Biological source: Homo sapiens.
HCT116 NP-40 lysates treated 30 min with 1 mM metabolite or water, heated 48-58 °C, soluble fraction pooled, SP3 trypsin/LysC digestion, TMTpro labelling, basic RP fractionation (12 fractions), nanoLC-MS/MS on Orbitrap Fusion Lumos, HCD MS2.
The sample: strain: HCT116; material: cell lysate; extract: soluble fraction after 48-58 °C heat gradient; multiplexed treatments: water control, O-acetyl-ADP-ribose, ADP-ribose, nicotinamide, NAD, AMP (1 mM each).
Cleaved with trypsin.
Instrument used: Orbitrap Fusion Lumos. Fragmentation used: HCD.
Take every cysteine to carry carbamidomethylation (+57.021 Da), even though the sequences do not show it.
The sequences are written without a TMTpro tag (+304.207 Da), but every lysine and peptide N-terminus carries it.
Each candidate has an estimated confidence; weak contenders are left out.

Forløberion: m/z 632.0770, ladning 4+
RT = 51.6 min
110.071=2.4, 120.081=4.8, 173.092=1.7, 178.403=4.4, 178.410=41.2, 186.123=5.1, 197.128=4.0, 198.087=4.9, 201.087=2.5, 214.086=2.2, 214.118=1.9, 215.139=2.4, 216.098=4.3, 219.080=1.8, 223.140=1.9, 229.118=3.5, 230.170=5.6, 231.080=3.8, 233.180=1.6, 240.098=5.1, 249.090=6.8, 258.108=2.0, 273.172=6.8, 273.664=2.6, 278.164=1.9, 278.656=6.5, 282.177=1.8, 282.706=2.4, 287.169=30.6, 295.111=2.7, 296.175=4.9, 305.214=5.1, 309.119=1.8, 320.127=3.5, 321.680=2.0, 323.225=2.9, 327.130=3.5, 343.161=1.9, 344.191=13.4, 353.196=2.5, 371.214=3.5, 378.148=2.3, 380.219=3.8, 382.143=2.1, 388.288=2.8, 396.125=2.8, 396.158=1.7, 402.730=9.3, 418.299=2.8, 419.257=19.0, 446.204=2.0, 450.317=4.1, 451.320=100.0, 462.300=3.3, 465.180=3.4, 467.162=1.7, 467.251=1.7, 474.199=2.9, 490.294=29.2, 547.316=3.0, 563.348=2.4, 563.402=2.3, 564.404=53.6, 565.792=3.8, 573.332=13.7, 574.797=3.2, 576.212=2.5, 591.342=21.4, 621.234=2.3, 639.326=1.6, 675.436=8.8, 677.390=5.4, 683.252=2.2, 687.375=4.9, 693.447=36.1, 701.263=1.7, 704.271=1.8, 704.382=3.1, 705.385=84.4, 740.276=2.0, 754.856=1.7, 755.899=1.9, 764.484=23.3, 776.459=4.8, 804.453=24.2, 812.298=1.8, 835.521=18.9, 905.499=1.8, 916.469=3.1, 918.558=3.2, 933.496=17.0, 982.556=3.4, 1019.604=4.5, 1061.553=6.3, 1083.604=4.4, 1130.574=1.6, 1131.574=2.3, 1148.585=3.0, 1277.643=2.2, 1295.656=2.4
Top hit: NATNVEQSFM(ox)TM(ox)AAEIK, probability 0.99
Elemental formula: C95[13C]14H179N23[15N]4O36S2
Precursor error: -0.4 ppm
Share of listed intensity explained: 72%
Cleavages seen: 16 of 16
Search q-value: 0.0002
Protein match: Ras-related protein Rab-1A (RAB1A, P62820)
Position in protein: 157-173
Taxon: Homo sapiens
Observed mass: 2524.279 Da
Fragment annotation:
imm F	120.081
internal AT	173.092
internal NV-CO	186.123
internal TN-H2O	198.087
internal AE	201.087
internal NV	214.118
internal TN	216.098
internal M(ox)A	219.080
internal VE	229.118
internal M(ox)T-H2O	231.080
internal EQ-H2O	240.098
internal M(ox)T	249.090
internal EQ	258.108
y2++	282.706
internal FM(ox)	295.111
tag ion	305.214
internal TM(ox)A	320.127
internal NVE	343.161
internal FM(ox)T-H2O	378.148
internal SFM(ox)	382.143
internal M(ox)TM(ox)	396.125
internal FM(ox)T	396.158
b1	419.257
y1	451.320
a2	462.300
internal M(ox)TM(ox)A	467.162
b2	490.294
a3	563.348
y2	564.404
b3-H2O	573.332
b3	591.342
y3-H2O	675.436
a4	677.390
b4-H2O	687.375
y3	693.447
b4	705.385
y4	764.484
a5	776.459
b5	804.453
y5	835.521
a6	905.499
b6-NH3	916.469
y6-CH4SO	918.558
b6	933.496
y6	982.556
y7-CH4SO	1019.604
b7	1061.553
y7	1083.604
b8-H2O	1130.574
b8	1148.585
b9-H2O	1277.643
b9	1295.656